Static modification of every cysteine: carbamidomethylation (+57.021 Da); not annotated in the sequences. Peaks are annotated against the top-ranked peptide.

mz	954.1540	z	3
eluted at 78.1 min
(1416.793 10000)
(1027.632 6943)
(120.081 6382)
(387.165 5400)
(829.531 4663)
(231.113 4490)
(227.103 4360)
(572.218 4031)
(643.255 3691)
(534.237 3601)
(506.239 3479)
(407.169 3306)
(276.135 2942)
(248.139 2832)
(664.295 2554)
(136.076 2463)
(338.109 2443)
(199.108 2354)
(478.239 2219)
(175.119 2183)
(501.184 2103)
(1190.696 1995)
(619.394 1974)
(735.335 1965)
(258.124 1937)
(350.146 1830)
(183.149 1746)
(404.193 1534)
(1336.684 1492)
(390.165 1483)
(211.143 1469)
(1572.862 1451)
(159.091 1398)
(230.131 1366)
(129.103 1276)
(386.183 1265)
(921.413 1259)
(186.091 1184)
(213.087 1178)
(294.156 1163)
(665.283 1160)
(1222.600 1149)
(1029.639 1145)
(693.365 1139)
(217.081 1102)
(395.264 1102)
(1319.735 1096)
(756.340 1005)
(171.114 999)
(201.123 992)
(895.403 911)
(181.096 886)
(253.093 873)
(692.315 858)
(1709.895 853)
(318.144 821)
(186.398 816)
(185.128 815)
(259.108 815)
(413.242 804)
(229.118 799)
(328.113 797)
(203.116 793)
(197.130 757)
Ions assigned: y1 (175.119), y5 (619.394), y7 (829.531), y9 (1027.632), y10 (1190.696), y11 (1319.735), y12 (1416.793), b2 (276.135), b3 (404.193), b2-H2O (258.124), b2-NH3 (259.108), b3-H2O (386.183), b3-NH3 (387.165), b4-NH3 (534.237), b5-H2O (664.295), b5-NH3 (665.283), b6-H2O (735.335), b7-H2O (921.413), a2 (248.139), internal PT-CO (171.114), internal PT-H2O (181.096), internal PI-CO (183.149), internal LA (185.128), internal VP (197.130), internal PT (199.108), internal PI (211.143), internal PD (213.087), internal PE (227.103), internal DH (253.093), internal HGV (294.156), internal PDH (350.146), internal PEY (390.165), internal PILA (395.264), internal PDHG (407.169), internal PDHGV (506.239), imm(F) (120.081), imm(Y) (136.076), imm(W) (159.091)
Ranked matches:
- QFQFMAWPDHGVPEYPTPILAFLR - very likely, 90%
Error: +6.8 ppm; Backbone bonds with an ion: 9 of 23; Protein: Receptor-type tyrosine-protein phosphatase F (PTPRF, P10586); Organism: Homo sapiens; Residues whose order the peaks leave open: Q1-F2, F4-V12, P16-T17, P18-I19, L20-L23

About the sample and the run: Material from Homo sapiens was analysed. Sample details: strain: MDA-MB-468; material: cell lysate; extract: anti-Flag immunopurification, on-bead digest. Cleavage enzyme: trypsin. Instrument used: Q Exactive Plus. Fragmentation used: HCD.